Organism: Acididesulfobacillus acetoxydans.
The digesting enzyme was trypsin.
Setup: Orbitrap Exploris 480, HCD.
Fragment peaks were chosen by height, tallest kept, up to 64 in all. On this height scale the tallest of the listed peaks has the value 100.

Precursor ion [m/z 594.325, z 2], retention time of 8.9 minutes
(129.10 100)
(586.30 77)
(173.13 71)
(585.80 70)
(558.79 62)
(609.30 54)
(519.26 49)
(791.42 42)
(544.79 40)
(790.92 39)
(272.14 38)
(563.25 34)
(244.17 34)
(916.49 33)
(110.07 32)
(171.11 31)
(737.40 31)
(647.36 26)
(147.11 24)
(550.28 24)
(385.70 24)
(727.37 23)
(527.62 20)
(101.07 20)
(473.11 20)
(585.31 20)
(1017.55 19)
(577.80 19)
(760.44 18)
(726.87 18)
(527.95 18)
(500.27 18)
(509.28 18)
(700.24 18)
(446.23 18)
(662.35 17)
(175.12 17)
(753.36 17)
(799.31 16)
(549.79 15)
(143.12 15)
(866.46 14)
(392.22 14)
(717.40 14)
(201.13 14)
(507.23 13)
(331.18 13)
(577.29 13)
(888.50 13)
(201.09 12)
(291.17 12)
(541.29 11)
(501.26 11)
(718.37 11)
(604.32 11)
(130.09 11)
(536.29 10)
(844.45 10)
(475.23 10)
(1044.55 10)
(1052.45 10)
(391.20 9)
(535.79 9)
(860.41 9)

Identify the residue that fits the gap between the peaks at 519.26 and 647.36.
The peaks are 128.10 apart, matching lysine (K) with residue mass 128.09.

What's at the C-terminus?
K = lysine.

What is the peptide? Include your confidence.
{"VAEQLKPSGMK": "90%"}

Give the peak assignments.
101.07 Imm-Q, 129.10 y1-H2O, 130.09 y1-NH3, 143.12 a2, 147.11 y1, 171.11 b2, 500.27 y9-H2O^2, 509.28 y9^2, 519.26 y5, 535.79 y10-H2O^2, 536.29 y10-H2O^2 M+1, 544.79 y10^2, 647.36 y6, 760.44 y7, 888.50 y8, 1017.55 y9
Probable second peptide in the scan: TVKEKEETVKYAAER/3 at m/z 594.32, with 175.12 y1, 201.13 b2, 446.23 y4, 609.30 y5, 737.40 y6, 844.45 b7